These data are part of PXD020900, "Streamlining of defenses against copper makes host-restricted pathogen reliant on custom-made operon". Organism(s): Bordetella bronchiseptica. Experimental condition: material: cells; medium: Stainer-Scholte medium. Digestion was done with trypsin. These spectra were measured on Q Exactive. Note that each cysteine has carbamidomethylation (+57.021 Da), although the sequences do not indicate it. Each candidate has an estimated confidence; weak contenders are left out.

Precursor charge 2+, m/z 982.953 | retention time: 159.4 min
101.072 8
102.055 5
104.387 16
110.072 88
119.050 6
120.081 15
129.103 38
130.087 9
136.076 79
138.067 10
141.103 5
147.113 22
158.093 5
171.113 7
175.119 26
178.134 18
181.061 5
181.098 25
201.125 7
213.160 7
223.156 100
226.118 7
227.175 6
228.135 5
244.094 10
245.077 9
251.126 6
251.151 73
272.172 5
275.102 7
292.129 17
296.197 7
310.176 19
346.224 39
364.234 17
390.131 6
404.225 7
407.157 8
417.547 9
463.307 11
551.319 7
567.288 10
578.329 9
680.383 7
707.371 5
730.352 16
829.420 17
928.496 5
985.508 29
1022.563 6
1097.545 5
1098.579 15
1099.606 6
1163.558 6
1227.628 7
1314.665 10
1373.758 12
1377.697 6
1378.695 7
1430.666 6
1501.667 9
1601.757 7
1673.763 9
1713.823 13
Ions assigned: 136.076 imm Y, 985.508 y8, 175.119 y1, 292.129 b2, 829.420 y6, 730.352 y5, 567.288 y4, 1314.665 y11, 1673.763 y14, 407.157 b3, 101.072 imm Q, 1227.628 y10, 404.225 y3, 275.102 b2-NH3, 390.131 b3-NH3, 928.496 y7, 102.055 imm E, 158.093 y1-NH3
What it could be:
1) YQDEDSELGVVYYQTR, probability 99%
Elemental formula: C86H125N21O32; Intensity explained: 27%; Source protein: TonB-dependent vitamin B12 receptor (L490_4280, A0ABR4RIZ5); Position in protein: 445-460; Precursor neutral mass: 1963.891 Da; Order not shown by the fragments: Y1-Q2, E4-D5, E7-L8, Q14-T15
Probably mixed in: HILVDEFQDTNTLQYK (2+, m/z 982.49): 147.113 y1, 251.151 b2, 310.176 y2, 364.234 b3, 551.319 y4, 578.329 b5, 707.371 b6, 1713.823 y14